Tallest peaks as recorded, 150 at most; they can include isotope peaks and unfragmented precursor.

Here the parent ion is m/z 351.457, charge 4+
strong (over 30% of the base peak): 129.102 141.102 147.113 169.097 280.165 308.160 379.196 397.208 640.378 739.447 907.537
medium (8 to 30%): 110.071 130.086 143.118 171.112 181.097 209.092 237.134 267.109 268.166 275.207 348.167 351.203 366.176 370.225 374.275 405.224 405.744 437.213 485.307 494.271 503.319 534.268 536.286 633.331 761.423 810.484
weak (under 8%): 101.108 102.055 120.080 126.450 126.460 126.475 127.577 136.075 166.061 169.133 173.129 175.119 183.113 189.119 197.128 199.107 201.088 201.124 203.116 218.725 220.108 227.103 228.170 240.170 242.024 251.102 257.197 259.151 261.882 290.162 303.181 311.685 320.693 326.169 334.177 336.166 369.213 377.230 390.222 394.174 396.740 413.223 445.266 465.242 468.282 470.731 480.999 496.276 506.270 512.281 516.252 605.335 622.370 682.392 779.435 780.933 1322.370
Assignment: EPVAVPAVHEVKK - near certain
Monoisotopic mass: 1401.7980 Da
Intensity explained: 79%
Bond coverage: 11 of 12
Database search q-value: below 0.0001
Protein match: Uncharacterized protein (SMACR_03483, A0A8S8ZQJ9)
Protein positions: 307-319
Protein's organism: Sordaria macrospora
Order taken from the database: E1-P2
Matched peaks: 101.108 [immonium K], 102.055 [a1], 110.071 [immonium H], 129.102 [y1-H2O], 130.086 [y1-NH3], 141.102 [PA-CO internal], 143.118 [VA-CO internal], 147.113 [y1], 169.097 [PA internal], 169.133 [PV-CO internal], 171.112 [VA internal], 197.128 [PV internal], 199.107 [a2], 209.092 [b2-H2O], 227.103 [b2], 228.170 [VK internal], 237.134 [VH internal], 257.197 [y2-H2O], 267.109 [HE internal], 268.166 [PVA internal], 275.207 [y2], 303.181 [y8^3], 308.160 [b3-H2O], 311.685 [y5-H2O^2], 320.693 [y5^2], 326.169 [b3], 348.167 [VHE-H2O internal], 366.176 [VHE internal], 369.213 [a4], 370.225 [y6^2], 374.275 [y3], 379.196 [b4-H2O], 396.740 [y7-H2O^2], 397.208 [b4], 405.224 [PAVH internal], 405.744 [y7^2], 437.213 [AVHE internal], 445.266 [y8-H2O^2], 465.242 [VHEV internal], 468.282 [a5], 485.307 [y4-H2O], 494.271 [HEVK internal], 496.276 [b5], 503.319 [y4], 506.270 [b10-H2O^2], 534.268 [PAVHE internal], 622.370 [y5-H2O], 633.331 [PAVHEV internal], 640.378 [y5], 739.447 [y6], 810.484 [y7], 907.537 [y8]

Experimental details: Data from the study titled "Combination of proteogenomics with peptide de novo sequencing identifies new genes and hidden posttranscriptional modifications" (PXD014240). Taxonomy: Sordaria macrospora. Peptides were produced with trypsin as the protease.